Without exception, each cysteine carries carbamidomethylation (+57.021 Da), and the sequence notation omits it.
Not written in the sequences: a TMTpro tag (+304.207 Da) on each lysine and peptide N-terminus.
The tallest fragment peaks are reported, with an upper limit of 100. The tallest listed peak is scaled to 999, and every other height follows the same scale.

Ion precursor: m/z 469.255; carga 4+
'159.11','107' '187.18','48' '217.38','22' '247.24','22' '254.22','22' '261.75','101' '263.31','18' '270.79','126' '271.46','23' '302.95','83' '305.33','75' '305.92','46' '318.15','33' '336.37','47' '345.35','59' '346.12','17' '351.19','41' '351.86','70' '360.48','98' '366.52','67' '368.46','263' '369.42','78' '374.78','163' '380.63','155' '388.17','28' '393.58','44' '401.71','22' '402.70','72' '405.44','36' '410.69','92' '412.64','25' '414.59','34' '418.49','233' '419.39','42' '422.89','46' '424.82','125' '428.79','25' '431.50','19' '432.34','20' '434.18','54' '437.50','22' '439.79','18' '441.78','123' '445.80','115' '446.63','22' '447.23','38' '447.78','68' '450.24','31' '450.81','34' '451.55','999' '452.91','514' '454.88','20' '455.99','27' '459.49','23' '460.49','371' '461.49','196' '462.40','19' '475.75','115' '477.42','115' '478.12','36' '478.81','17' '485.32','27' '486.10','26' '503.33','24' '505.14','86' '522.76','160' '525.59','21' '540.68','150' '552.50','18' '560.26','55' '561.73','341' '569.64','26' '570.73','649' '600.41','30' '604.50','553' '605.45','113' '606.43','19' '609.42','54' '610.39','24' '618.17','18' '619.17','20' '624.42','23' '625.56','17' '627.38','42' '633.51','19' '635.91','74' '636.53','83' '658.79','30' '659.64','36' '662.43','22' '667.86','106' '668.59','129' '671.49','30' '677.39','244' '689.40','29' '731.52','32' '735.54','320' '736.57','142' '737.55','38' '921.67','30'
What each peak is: 451.55 = y1, 477.42 = y6++, 570.73 = y7++, 418.49 = b1, 604.50 = b3, 302.95 = b3++, 735.54 = b4, 368.46 = b4++, 921.67 = b5, 505.14 = b6++, 561.73 = y7-H2O++, 419.39 = b1 iso1, 605.45 = b3 iso1, 736.57 = b4 iso1
Putative peptide: LGEMWSEQSAK
Chance of being right: 99%
Alternative assignments: none
Elemental formula: C70[13C]14H134N16[15N]4O25S | Calculated monoisotopic mass: 1872.9901 Da | Share of listed intensity explained: 42% | Backbone bonds with an ion: 6 of 10 | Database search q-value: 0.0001

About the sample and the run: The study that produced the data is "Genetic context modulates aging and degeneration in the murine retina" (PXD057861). Taxon: Mus musculus. Digestion of the proteins employed trypsin. Acquisition: CID on Orbitrap Eclipse. Fragments were measured at unit resolution, so match them within 0.5 m/z.